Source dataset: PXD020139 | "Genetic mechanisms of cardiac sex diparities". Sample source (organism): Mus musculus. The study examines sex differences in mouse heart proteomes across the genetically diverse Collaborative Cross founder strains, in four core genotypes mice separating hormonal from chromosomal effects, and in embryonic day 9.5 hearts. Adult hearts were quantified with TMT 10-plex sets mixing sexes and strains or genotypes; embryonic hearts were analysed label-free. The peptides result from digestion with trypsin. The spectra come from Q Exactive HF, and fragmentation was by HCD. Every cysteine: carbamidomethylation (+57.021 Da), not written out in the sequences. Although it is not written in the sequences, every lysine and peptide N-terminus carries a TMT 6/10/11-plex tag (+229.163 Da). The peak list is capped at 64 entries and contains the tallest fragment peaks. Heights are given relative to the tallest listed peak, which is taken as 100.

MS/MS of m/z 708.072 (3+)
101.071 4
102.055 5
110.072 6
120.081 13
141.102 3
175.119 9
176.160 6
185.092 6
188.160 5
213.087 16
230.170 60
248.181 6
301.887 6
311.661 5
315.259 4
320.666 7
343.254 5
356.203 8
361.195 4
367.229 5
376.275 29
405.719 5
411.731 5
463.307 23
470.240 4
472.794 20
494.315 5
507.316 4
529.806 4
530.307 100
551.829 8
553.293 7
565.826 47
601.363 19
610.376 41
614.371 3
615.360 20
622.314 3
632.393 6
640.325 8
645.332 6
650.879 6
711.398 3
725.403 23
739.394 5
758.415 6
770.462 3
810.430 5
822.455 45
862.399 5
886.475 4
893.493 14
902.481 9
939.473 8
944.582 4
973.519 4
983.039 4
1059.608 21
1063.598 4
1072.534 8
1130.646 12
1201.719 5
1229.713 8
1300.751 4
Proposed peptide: IKEDDAVAPDFSK - firm
Mods: only the fixed ones
Molecular formula: C87[13C]12H159N18[15N]3O29
Matched intensity: 71%
Backbone bonds with an ion: 10 of 12
Species: Mus musculus
Residues whose order the peaks leave open: K2-D4
Peak annotations: [(530.307, "b5++"), (230.170, "tag ion"), (565.826, "b6++"), (822.455, "y5+"), (610.376, "y3+"), (376.275, "y1+"), (463.307, "y2+"), (725.403, "y4+"), (1059.608, "b5+"), (615.360, "b7++"), (472.794, "b4++"), (213.087, "int. PD"), (893.493, "y6+"), (120.081, "immonium F"), (1130.646, "b6+"), (1229.713, "b7+"), (185.092, "int. PD-CO"), (650.879, "b8++"), (1201.719, "a7+"), (343.254, "b1+"), (102.055, "immonium E"), (411.731, "y5++"), (944.582, "b4+"), (1063.598, "y8+"), (1300.751, "b8+"), (315.259, "a1+")]